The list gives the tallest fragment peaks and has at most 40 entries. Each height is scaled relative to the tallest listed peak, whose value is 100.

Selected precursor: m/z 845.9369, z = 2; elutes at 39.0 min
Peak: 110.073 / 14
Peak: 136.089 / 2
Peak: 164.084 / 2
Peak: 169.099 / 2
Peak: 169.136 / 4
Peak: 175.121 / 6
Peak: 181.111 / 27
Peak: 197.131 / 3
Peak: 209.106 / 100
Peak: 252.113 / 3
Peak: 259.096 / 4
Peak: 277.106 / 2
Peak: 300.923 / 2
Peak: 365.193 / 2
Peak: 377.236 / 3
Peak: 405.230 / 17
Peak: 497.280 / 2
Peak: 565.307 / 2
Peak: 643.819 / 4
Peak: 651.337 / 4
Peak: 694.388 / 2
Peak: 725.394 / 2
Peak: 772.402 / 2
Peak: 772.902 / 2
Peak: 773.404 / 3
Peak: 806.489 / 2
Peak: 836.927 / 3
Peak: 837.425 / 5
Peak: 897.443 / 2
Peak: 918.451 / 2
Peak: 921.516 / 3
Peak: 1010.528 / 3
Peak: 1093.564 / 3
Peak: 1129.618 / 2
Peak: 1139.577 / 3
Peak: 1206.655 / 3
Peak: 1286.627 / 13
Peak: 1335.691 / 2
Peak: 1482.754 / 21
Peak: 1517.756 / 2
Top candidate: HAPVPAAEKIDGDIEE (prob. 0.90)
Modifications: none; Mass error: +22.6 ppm; Share of listed intensity explained: 85%; Bonds covered: 7 of 15; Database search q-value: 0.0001
Assigned peaks: 110.07 imm. H, 169.10 int. AP, 169.14 int. PV-CO, 181.11 a2, 197.13 int. PV, 209.11 b2, 259.10 y2-H2O, 277.11 y2, 377.24 a4, 405.23 b4, 497.28 int. PAAEK, 565.31 b11^2, 643.82 y12^2, 651.34 b13^2, 772.40 b15^2, 772.90 b15^2+i, 773.40 b8, 836.93 precursor-H2O^2, 837.43 precursor-H2O^2+i, 918.45 y8, 1129.62 b11, 1286.63 y12, 1482.75 y14

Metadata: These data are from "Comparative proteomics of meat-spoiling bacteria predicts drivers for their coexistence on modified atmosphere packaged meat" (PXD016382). Sample conditions: material: bacterial cells; medium: meat simulation medium; time: exponential growth phase. Proteolytic enzyme: trypsin. Peptides were fragmented with HCD and the spectra were recorded on Q Exactive HF-X.